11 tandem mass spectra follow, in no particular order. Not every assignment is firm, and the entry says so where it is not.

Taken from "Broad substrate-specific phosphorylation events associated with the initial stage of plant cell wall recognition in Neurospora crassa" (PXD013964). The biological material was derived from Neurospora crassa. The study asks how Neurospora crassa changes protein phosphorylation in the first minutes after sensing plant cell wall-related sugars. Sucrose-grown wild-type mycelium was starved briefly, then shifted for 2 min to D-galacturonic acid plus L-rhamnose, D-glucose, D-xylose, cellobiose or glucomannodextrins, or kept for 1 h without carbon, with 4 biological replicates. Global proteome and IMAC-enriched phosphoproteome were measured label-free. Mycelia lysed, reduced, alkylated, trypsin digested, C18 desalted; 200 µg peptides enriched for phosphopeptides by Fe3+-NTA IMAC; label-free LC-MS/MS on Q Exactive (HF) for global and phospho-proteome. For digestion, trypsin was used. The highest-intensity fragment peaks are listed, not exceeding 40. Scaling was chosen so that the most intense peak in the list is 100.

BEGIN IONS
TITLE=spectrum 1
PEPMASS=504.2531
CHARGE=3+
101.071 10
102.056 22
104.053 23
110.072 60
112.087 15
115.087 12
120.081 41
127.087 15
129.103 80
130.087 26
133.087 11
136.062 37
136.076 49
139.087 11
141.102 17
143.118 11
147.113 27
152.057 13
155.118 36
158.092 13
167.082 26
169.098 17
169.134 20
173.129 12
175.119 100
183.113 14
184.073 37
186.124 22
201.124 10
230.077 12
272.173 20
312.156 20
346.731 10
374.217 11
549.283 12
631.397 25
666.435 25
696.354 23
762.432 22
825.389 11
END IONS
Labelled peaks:
  104.053 imm(M)
  112.087 imm(R-NH3)
  158.092 y1-NH3
  175.119 y1
  186.124 a2
  631.397 y6
  762.432 y7
Interpretation: NVS(+79.97)PSALMGGTIKR, 50% or NVSPS(+79.97)ALMGGTIKR, 10% or none of these, 40%
Same sequence; the site is what is uncertain.

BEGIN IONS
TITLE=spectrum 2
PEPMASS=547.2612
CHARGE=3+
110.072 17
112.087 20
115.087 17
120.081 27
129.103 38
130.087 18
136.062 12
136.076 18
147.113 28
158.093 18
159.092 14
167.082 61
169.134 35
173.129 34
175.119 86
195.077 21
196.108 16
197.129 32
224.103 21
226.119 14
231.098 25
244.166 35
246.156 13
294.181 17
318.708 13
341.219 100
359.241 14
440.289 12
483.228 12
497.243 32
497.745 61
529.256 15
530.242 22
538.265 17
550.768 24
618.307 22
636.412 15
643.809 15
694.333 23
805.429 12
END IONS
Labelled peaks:
  112.087 imm(R-NH3)
  120.081 imm(F)
  129.103 y1-H2O
  130.087 y1-NH3
  147.113 y1
  197.129 y3^2
  294.181 y2
Interpretation: RM(+15.99)SGAAAPPS(+79.97)QPVFK, 45% or RM(+15.99)S(+79.97)GAAAPPSQPVFK, 15% or none of these, 40%
Same sequence; the site is what is uncertain.

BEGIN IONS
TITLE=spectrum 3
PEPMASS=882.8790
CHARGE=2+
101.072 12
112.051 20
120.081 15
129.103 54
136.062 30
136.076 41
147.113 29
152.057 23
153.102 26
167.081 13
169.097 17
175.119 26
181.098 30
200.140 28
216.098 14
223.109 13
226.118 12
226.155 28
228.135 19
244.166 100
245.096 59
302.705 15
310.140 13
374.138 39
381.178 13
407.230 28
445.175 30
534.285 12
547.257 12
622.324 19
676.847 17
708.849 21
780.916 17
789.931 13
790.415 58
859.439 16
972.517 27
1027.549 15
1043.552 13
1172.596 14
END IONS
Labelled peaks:
  101.072 imm(Q)
  129.103 y1-H2O
  136.076 imm(Y)
  147.113 y1
  223.109 a2
  226.155 y2-H2O
  244.166 y2
  374.138 int(PM(+15.99)E)
  407.230 y3
  445.175 int(PM(+15.99)EA)
  622.324 y5
  708.849 y13-H3PO4^2
  790.415 y7
  859.439 y8-H3PO4
  972.517 y9-H3PO4
  1043.552 y10-H3PO4
  1172.596 y11-H3PO4
Interpretation: YSPM(+15.99)EALS(+79.97)PASQYPK, 99%
Modifications: oxidation on M4 and phosphorylation on S8 | Mass error: -2.4 ppm | Bonds covered: 5 of 14

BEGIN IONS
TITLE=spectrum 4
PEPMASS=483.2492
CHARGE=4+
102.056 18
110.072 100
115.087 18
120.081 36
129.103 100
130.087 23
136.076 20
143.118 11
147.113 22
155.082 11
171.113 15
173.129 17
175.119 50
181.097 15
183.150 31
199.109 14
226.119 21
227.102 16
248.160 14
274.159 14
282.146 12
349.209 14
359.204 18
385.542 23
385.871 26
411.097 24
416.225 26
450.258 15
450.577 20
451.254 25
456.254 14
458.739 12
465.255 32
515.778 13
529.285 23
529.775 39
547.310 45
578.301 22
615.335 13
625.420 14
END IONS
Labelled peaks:
  102.056 imm(E)
  110.072 imm(H)
  120.081 b2-H2O^2
  129.103 y1-H2O
  130.087 y1-NH3
  147.113 y1
  248.160 y2
  274.159 y5^2
  349.209 y3
  450.258 y4
  547.310 y5
Interpretation: QKLDRVS(+79.97)HEPIPTTTK, 90%
Modifications: phosphorylation on S7 | Mass error: -2.3 ppm | Bonds covered: 5 of 15

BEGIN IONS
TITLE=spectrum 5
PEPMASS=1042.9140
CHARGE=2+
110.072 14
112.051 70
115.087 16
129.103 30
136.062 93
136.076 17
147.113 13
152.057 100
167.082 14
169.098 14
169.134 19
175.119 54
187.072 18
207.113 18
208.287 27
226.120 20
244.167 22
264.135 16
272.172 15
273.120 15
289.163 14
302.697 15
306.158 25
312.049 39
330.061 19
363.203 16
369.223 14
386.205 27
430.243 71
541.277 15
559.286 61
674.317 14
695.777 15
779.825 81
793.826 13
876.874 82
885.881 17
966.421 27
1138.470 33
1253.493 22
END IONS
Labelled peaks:
  110.072 imm(H)
  136.076 imm(Y)
  169.098 int(AP)
  175.119 y1
  207.113 a2
  430.243 y4
  541.277 y5-H2O
  559.286 y5
  674.317 y6
  695.777 y12^2
  779.825 y14-H3PO4^2
  876.874 y16-H3PO4^2
  966.421 y8
  1138.470 y10
  1253.493 y11
Interpretation: YAPPS(+79.97)VHDGDYEDEPSAR, 99%
Modifications: phosphorylation on S5 | Mass error: -1.2 ppm | Bonds covered: 8 of 17

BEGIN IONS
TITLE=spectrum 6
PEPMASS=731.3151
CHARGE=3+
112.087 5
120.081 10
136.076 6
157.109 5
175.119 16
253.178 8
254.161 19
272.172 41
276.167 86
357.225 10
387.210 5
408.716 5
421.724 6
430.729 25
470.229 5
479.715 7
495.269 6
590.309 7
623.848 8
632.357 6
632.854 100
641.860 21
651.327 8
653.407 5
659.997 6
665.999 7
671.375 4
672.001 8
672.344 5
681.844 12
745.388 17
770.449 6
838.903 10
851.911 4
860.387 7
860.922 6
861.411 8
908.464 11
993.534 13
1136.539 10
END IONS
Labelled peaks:
  112.087 imm(R-NH3)
  136.076 imm(Y)
  157.109 y1-H2O
  175.119 y1
  254.161 b2
  276.167 y2
  479.715 b8-H3PO4^2
  745.388 y7
  1136.539 y10
Interpretation: RPNS(+79.97)RPTS(+79.97)PMYPGSLDTR, 60% or RPNSRPT(+79.97)S(+79.97)PMYPGSLDTR, 20% or RPNS(+79.97)RPT(+79.97)SPMYPGSLDTR, 5%
Same sequence; the site is what is uncertain.

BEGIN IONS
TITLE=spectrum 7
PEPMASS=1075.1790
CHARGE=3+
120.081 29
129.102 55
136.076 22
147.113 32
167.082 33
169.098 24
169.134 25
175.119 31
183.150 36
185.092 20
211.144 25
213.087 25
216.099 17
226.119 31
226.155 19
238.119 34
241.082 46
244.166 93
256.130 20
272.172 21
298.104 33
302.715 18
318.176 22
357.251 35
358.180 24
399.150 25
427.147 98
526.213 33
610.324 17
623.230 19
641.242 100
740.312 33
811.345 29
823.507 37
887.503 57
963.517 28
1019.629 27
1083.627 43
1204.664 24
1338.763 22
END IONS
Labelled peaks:
  129.102 y1-H2O
  136.076 imm(Y)
  147.113 y1
  318.176 y3
  823.507 y8-CH4SO
  887.503 y8
  1019.629 y10-CH4SO
  1083.627 y10
  1338.763 y13
Interpretation: ESTSS(+79.97)PSAYPGSSPLAATNPSAPVPIM(+15.99)LVGNK, 25% or ESTS(+79.97)SPSAYPGSSPLAATNPSAPVPIM(+15.99)LVGNK, 5% or ES(+79.97)TSSPSAYPGSSPLAATNPSAPVPIM(+15.99)LVGNK, 5% or ESTSSPSAYPGSS(+79.97)PLAATNPSAPVPIM(+15.99)LVGNK, 5% or none of these, 60%
Same sequence; the site is what is uncertain.

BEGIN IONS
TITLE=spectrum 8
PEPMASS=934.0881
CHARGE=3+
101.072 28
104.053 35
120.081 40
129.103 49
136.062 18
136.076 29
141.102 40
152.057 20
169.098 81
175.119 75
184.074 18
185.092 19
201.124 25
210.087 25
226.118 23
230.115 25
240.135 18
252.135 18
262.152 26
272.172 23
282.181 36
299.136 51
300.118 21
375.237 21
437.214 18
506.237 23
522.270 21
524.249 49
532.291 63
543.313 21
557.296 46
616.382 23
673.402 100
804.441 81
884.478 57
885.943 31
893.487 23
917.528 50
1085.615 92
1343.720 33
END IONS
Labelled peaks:
  101.072 imm(Q)
  104.053 imm(M)
  175.119 y1
  262.152 y2
  282.181 int(PAL)
  299.136 int(GGSP)
  300.118 int(PSD)
  375.237 y3
  543.313 y11^2
  616.382 y6
  673.402 y7
  804.441 y8
  917.528 y9
  1085.615 y11
  1343.720 y15
Interpretation: ASSLGGS(+79.97)PSDMQQMGGGSPALMGGALLSR, 50% or ASS(+79.97)LGGSPSDMQQMGGGSPALMGGALLSR, 15% or AS(+79.97)SLGGSPSDMQQMGGGSPALMGGALLSR, 15% or ASSLGGSPS(+79.97)DMQQMGGGSPALMGGALLSR, 10% or none of these, 10%
Same sequence; the site is what is uncertain.

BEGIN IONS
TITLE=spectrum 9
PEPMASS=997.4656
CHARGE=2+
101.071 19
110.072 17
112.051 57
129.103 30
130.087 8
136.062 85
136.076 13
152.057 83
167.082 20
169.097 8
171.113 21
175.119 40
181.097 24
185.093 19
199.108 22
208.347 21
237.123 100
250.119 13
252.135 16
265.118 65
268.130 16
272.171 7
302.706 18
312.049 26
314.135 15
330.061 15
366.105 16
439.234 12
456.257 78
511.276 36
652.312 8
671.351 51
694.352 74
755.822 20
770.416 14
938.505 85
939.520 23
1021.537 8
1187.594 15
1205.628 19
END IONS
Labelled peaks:
  101.071 imm(Q)
  136.076 imm(Y)
  167.082 int(PS-H2O)
  169.097 int(PA)
  171.113 int(AV)
  175.119 y1
  181.097 int(PT-H2O)
  185.093 int(PS)
  199.108 int(PT)
  237.123 a2
  265.118 b2
  314.135 int(DPT)
  366.105 int(PST(+79.97))
  439.234 y4-NH3
  456.257 y4
  511.276 y10-H3PO4^2
  652.312 y12^2
  671.351 y6
  770.416 y7
  938.505 y9
  1021.537 y10-H3PO4
  1205.628 y12-H3PO4
Interpretation: TYIDPTPST(+79.97)PAVSQPPSR, 85% or TYIDPTPS(+79.97)TPAVSQPPSR, 5%
Same sequence; the site is what is uncertain.
Modifications: phosphorylation on T9 | Mass error: -1.4 ppm | Bonds covered: 7 of 17

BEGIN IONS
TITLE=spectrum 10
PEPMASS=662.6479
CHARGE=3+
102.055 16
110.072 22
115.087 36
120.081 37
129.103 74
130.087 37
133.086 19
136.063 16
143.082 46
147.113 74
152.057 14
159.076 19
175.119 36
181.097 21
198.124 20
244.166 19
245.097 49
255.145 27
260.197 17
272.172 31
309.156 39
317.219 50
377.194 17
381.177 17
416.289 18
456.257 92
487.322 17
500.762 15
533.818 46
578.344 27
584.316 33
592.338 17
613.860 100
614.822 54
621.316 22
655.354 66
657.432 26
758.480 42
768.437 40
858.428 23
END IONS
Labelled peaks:
  110.072 imm(H)
  120.081 imm(F)
  175.119 y1
  255.145 y2-NH3
  272.172 y2
  377.194 b4-H3PO4
  456.257 y4
  584.316 y5
  621.316 b6-H3PO4
  655.354 y6
  768.437 y7
Interpretation: AVS(+79.97)HPFPASPM(+15.99)IAQPSPR, 55% or AVSHPFPAS(+79.97)PM(+15.99)IAQPSPR, 35%
Same sequence; the site is what is uncertain.

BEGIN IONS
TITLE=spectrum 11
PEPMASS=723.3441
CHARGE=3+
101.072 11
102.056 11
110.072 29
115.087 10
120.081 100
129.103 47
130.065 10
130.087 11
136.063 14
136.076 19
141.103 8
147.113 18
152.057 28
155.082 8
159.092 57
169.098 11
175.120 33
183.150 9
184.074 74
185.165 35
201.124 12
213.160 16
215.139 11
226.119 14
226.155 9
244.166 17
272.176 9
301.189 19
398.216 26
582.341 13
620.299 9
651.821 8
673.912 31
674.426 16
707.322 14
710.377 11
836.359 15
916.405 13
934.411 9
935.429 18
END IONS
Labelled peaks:
  102.056 imm(E)
  129.103 y1-H2O
  130.087 y1-NH3
  147.113 y1
  159.092 imm(W)
  226.155 y2-H2O
  244.166 y2
  301.189 y3
  582.341 b6
  620.299 y6
  707.322 y7
  836.359 y8
  916.405 b9-H2O
  934.411 b9
  935.429 y9
Interpretation: RASLGPNS(+79.97)AWLVESGMMGPK, 60% or RAS(+79.97)LGPNSAWLVESGMMGPK, 30%
Same sequence; the site is what is uncertain.